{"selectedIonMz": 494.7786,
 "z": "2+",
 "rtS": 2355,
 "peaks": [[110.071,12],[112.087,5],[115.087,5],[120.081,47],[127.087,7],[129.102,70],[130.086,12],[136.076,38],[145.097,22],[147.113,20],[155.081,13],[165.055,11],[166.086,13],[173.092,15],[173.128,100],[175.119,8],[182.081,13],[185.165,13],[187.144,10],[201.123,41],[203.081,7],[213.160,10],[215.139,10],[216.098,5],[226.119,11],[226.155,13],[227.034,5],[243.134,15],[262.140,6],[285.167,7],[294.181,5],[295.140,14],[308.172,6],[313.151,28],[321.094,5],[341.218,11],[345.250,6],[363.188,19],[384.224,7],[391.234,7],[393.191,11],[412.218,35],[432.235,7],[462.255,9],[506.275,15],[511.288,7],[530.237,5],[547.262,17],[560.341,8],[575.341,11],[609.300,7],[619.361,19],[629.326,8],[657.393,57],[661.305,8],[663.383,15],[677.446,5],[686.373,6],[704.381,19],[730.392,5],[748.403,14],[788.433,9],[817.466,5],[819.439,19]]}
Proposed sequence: SLMPSQVVK
Estimated probability: 99%
Modifications: none | From protein: EH domain-containing protein 1 (EHD1, Q9H4M9) | Order taken from the database: S1-L2, S5-Q6
Peak identities: 129.102: y1-H2O, 130.086: y1-NH3, 147.113: y1, 173.128: a2, 201.123: b2, 295.140: int(PSQ-H2O), 313.151: int(PSQ), 345.250: y3, 412.218: int(PSQV), 511.288: int(PSQVV), 560.341: y5, 657.393: y6, 788.433: y7
Further peaks fit a co-eluting peptide: RQFDNFKRVFK (3+), giving 285.167: b2, 294.181: y2, 432.235: b3, 547.262: b4, 661.305: b5, 677.446: y5

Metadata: Organism: Homo sapiens. Sample details: material: lung tumor tissue; clinical group: non-small cell lung carcinoma; extract: MHC class I immunoprecipitation (W6/32), eluted peptides. Digestion: none; peptides measured without protease treatment. Source instrument: orbitrap.